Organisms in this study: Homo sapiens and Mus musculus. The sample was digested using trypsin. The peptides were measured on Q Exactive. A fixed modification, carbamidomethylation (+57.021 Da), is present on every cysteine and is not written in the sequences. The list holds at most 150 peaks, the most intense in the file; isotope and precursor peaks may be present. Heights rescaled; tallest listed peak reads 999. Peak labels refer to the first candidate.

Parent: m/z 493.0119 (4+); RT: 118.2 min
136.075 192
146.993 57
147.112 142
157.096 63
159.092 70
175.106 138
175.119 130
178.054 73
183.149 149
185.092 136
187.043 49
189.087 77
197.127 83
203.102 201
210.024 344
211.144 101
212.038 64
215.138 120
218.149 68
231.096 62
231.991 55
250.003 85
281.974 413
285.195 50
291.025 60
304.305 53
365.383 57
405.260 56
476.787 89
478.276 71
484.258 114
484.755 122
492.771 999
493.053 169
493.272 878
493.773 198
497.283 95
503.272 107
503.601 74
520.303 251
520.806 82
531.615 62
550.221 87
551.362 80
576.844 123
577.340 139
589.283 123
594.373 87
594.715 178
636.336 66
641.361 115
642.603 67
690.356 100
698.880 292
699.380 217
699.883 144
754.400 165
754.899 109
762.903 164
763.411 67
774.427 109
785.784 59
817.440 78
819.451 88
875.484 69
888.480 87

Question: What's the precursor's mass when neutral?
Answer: M = (m/z − 1.00728) × 4 = 1968.018 Da.

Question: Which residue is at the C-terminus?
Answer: Lysine [K].

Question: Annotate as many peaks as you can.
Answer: 147.112: y1, 175.106: a2, 185.092: b2-H2O, 203.102: b2, 218.149: y2, 476.787: y8^2, 520.303: y9^2, 520.806: y9^2 M+1, 576.844: y10^2, 641.361: y11^2, 698.880: y12^2, 699.380: y12^2 M+1, 699.883: y12^2 M+2, 754.400: y13-NH3^2, 754.899: y13-NH3^2 M+1, 762.903: y13^2, 763.411: y13^2 M+1, 819.451: y14^2

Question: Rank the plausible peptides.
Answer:
- TTELQDELSHLRSQIAK - 90%